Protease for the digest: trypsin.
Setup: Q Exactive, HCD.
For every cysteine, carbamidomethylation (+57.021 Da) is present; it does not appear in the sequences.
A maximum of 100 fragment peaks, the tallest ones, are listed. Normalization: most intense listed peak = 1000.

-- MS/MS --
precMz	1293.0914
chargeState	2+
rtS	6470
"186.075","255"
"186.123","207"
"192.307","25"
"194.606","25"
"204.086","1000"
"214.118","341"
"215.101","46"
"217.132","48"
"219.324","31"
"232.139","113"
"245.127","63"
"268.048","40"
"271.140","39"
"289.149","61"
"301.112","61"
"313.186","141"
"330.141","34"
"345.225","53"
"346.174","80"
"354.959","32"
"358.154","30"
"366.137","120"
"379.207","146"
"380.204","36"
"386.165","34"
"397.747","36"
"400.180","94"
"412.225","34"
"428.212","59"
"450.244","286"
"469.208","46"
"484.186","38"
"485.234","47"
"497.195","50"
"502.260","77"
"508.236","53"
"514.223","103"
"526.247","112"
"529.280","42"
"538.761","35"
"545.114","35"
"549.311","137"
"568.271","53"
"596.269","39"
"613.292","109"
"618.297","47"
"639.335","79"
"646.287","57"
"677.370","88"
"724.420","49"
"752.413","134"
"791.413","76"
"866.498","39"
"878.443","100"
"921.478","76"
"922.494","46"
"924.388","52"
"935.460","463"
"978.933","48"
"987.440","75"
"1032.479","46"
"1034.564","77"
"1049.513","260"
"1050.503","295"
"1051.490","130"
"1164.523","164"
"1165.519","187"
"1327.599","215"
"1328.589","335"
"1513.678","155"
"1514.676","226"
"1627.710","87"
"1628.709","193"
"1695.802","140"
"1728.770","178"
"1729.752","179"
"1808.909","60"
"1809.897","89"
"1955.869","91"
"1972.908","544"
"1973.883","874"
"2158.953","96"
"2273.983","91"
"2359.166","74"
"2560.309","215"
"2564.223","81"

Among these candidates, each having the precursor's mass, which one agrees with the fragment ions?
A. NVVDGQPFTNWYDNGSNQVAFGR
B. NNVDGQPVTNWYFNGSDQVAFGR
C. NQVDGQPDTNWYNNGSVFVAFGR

Option: A; peptide: NVVDGQPFTNWYDNGSNQVAFGR. The matched b and y ions number 18 for A, 6 for B and 5 for C.

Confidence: 0.99
Labelled peaks: 232.139 -> y2; 379.207 -> y3; 450.244 -> y4; 549.311 -> y5; 677.370 -> y6; 791.413 -> y7; 878.443 -> y8; 935.460 -> y9; 1049.513 -> y10; 1327.599 -> y12; 1513.678 -> y13; 1627.710 -> y14; 1728.770 -> y15; 214.118 -> b2; 313.186 -> b3; 428.212 -> b4; 485.234 -> b5; 613.292 -> b6; 1032.479 -> y10-NH3; 1955.869 -> y17-NH3; 596.269 -> b6-NH3; 186.123 -> a2; 301.112 -> int. DGQ; 330.141 -> int. SNQ; 346.174 -> int. PFT; 400.180 -> int. VDGQ; 1514.676 -> y13 M+1